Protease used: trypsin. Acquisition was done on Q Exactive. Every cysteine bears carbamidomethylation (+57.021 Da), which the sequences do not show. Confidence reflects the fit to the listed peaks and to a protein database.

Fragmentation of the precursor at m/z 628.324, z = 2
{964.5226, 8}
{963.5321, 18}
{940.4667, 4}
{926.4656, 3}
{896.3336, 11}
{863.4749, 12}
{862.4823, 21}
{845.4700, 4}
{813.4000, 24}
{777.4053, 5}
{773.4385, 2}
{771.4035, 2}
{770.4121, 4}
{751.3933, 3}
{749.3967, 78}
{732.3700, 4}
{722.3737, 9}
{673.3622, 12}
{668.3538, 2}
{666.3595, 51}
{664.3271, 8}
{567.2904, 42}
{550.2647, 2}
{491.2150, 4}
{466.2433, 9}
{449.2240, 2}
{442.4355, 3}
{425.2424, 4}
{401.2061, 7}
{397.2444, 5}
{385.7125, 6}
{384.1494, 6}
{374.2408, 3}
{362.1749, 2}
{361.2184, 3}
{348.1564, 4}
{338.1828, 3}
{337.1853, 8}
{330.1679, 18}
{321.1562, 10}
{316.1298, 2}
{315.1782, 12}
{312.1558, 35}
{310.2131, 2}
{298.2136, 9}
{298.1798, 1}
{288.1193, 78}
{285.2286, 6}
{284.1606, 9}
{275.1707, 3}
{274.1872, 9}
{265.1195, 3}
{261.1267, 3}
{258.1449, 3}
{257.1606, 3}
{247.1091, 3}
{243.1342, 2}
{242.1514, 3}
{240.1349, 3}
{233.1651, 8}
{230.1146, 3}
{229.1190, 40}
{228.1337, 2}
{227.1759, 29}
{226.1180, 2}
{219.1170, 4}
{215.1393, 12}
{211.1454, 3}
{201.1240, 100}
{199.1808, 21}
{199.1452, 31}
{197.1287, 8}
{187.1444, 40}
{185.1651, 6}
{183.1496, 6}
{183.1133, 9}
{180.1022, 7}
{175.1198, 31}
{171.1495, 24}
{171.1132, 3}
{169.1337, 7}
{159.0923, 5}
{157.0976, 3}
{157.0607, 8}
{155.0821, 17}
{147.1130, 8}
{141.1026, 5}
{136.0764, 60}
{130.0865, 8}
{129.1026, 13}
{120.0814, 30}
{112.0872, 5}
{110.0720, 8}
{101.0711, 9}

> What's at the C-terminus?
Arginine, written R.

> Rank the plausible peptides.
  DLTLM(ox)VTQYR | 99%

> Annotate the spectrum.
201.1240 a2
749.3967 y6-CH4SO
136.0764 imm(Y)
666.3595 y5
567.2904 y4
229.1190 b2
312.1558 b3-H2O
175.1198 y1
813.4000 y6
862.4823 y7-CH4SO
330.1679 b3
963.5321 y8-CH4SO
321.1562 y2-NH3
466.2433 y3
101.0711 imm(Q)
112.0872 imm(R-NH3)
425.2424 b4-H2O
338.1828 y2
550.2647 y4-NH3
362.1749 internal-TLM(ox)

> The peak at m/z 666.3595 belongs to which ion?
At m/z 666.3595 the ion is y5, which denotes the last 5 residues (VTQYR), charge 1+.